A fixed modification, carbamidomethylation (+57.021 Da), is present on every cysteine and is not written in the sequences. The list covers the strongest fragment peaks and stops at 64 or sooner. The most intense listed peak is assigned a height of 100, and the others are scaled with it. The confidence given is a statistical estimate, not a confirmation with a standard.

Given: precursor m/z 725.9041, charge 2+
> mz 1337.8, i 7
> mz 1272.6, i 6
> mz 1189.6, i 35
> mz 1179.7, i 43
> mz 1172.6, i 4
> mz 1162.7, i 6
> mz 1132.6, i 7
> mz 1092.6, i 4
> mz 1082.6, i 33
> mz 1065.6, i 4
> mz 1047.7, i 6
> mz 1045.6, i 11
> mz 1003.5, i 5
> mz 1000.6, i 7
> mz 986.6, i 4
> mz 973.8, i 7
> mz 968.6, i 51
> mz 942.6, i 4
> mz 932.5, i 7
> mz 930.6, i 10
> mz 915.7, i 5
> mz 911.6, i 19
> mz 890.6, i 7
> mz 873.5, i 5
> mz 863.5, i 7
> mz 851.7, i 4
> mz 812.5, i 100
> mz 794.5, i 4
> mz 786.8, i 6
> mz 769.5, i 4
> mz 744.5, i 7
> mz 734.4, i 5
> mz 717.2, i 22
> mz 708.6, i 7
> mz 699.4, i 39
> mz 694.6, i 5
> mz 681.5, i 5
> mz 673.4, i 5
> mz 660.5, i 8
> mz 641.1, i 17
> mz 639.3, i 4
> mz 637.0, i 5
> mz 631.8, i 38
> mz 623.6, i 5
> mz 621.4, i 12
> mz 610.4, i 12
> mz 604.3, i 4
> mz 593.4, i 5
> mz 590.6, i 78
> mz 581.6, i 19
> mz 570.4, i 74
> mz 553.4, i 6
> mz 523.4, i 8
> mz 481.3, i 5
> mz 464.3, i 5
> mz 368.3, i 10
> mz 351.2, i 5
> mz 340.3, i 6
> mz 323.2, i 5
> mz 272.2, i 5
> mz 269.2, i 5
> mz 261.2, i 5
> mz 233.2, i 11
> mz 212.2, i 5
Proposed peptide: IGTPNGVLEPGQLR (0.99)
PTMs: none
Formula: C63H107N19O20
Precursor error: -0.2 ppm
Intensity explained: 65%
Bonds covered: 9 of 13
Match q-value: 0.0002
Measured neutral mass: 1449.794 Da
Residues whose order the peaks leave open: P10-R14
Explained peaks:
* 272.2 = b3
* 523.4 = b6-NH3
* 553.4 = y5-NH3
* 570.4 = y5
* 581.6 = y11-H2O++
* 590.6 = y11++
* 621.4 = b7-H2O
* 639.3 = b7
* 641.1 = y12++
* 660.5 = y13-H2O++
* 681.5 = y6-H2O
* 699.4 = y6
* 717.2 = prec-H2O++
* 734.4 = b8-H2O
* 794.5 = y7-H2O
* 812.5 = y7
* 863.5 = b9-H2O
* 911.6 = y8
* 968.6 = y9
* 1065.6 = y10-NH3
* 1082.6 = y10
* 1162.7 = y11-NH3
* 1179.7 = y11
* 1337.8 = y13

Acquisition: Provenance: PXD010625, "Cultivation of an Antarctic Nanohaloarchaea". Sample details: run type: fraction series; organism: Candidatus Nanohaloarchaeum antarcticus with Halorubrum lacusprofundi (enrichment co-culture); material: cells (whole cell protein extract); extract: SDS-PAGE gel slice, in-gel trypsin digest; fraction: gel slice 52-95 kDa. The peptides come from proteins digested with trypsin. Recorded on Orbitrap Fusion Lumos. The fragment scans are low resolution (about ±0.5 m/z).